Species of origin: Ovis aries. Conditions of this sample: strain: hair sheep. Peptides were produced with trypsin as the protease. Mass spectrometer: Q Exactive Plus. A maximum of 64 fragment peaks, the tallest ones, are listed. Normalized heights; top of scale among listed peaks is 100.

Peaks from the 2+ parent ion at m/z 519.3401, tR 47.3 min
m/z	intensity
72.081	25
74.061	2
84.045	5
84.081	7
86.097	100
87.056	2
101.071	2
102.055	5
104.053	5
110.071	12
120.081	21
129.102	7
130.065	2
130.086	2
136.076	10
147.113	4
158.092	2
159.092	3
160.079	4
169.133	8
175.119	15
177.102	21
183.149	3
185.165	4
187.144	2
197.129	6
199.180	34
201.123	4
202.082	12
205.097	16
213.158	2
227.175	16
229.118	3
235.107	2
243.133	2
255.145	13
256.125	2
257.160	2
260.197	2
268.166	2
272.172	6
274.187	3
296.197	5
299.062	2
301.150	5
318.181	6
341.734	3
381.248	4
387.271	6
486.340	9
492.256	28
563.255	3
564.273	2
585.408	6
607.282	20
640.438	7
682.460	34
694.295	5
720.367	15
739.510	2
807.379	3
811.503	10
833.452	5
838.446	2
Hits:
  LLEPVVIVR (confidence 0.99)
PTMs: none
Precursor error: +1.1 ppm
Intensity explained: 52%
Identified fragments: 72.081 [V immonium], 84.045 [E-H2O immonium], 86.097 [L/I immonium], 102.055 [E immonium], 158.092 [y1-NH3], 169.133 [internal PV-CO], 175.119 [y1], 185.165 [internal VI-CO], 197.129 [internal PV], 199.180 [a2], 213.158 [internal VI], 227.175 [b2], 243.133 [internal LE], 257.160 [y2-NH3], 274.187 [y2], 296.197 [internal PVV], 341.734 [y6^2+], 387.271 [y3], 486.340 [y4], 585.408 [y5], 682.460 [y6], 811.503 [y7]
Probable second peptide in the scan: GFLIDGYPR, charge 2, m/z 519.27; its peaks: 205.097 [b2], 272.172 [y2], 318.181 [b3], 492.256 [y4], 607.282 [y5], 720.367 [y6], 833.452 [y7]